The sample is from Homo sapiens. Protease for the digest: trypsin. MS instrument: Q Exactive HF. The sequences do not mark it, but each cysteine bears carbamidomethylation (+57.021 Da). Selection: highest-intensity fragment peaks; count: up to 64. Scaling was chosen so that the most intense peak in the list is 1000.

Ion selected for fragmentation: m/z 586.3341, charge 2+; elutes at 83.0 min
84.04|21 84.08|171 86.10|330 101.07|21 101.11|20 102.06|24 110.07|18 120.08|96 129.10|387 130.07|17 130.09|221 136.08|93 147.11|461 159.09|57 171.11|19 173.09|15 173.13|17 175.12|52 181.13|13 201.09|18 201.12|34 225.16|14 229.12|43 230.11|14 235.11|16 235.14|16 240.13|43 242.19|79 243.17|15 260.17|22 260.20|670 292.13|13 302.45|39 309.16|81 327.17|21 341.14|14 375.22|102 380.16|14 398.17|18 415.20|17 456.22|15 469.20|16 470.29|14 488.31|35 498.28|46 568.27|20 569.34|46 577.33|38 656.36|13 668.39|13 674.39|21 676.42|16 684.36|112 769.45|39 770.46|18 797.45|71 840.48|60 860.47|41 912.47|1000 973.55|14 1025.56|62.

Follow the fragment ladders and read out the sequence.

Since the precursor at m/z 586.3341 has charge 2+, its neutral mass is 1170.654 Da.

The y-ion series, read from the C-terminus, with a start of 19.018 (water plus a proton):
y1 147.11: +128.09 = K
y2 260.20: +113.09 = L/I
y3 375.22: +115.02 = D
y4 488.31: +113.09 = L/I
y5 674.39: +186.08 = W
y6 860.47: +186.08 = W
y7 973.55: +113.08 = L/I
MH+ minus the last y ion: 198.11 = a gap (could be P + T, in either order)

We read the b series from the N-terminus, starting from a proton (1.007):
b 498.28: +497.27 = an unread stretch
b 684.36: +186.08 = W
b 797.45: +113.09 = L/I
b 912.47: +115.02 = D
b 1025.56: +113.09 = L/I
Interval from the last b ion to the full peptide (MH+ less H2O): 128.09 = K

From these steps alone: [gap 198.11]LWWLDLK. Read L as L or I.

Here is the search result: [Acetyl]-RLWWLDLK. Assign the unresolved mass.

Gap 198.11 -> [Acetyl]-R (198.112)
Peptide mass: 1170.655 Da (calculated).

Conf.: 85%
Fragment matches:
m/z 84.08: imm K-NH3
m/z 86.10: imm L/I
m/z 101.11: imm K
m/z 129.10: y1-H2O
m/z 130.09: y1-NH3
m/z 147.11: y1
m/z 159.09: imm W
m/z 201.12: LD-CO internal
m/z 229.12: LD internal
m/z 242.19: y2-H2O
m/z 243.17: y2-NH3
m/z 260.20: y2
m/z 375.22: y3
m/z 415.20: WLD internal
m/z 470.29: a3
m/z 488.31: y4
m/z 498.28: b3
m/z 577.33: prec-H2O^2+
m/z 656.36: a4
m/z 674.39: y5
m/z 684.36: b4
m/z 769.45: a5
m/z 797.45: b5
m/z 860.47: y6
m/z 912.47: b6
m/z 973.55: y7
m/z 1025.56: b7